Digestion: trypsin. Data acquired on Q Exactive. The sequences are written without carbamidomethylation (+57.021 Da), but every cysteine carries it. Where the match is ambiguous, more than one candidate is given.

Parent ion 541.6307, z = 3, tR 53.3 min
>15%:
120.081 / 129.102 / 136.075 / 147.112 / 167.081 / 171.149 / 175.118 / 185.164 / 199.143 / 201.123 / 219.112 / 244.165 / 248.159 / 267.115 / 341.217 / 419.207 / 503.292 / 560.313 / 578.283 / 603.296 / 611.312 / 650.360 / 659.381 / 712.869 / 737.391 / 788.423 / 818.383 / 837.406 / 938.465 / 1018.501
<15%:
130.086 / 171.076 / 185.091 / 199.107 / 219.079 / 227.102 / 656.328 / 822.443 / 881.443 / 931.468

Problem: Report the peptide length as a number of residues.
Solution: The peptide has 15 residues.

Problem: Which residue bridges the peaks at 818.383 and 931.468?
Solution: The difference is 113.085, which corresponds to leucine or isoleucine (L/I), residue mass 113.084.

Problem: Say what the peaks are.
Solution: 147.112 y1, 248.159 y2, 603.296 y5, 818.383 y7, 931.468 y8, 1018.501 y9, 578.283 y10(2+), 656.328 y12(2+), 712.869 y13(2+), 199.143 b2, 129.102 y1-18, 130.086 y1-17, 171.149 a2

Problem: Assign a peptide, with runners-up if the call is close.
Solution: VVLGVHSLSQPEETK (0.99)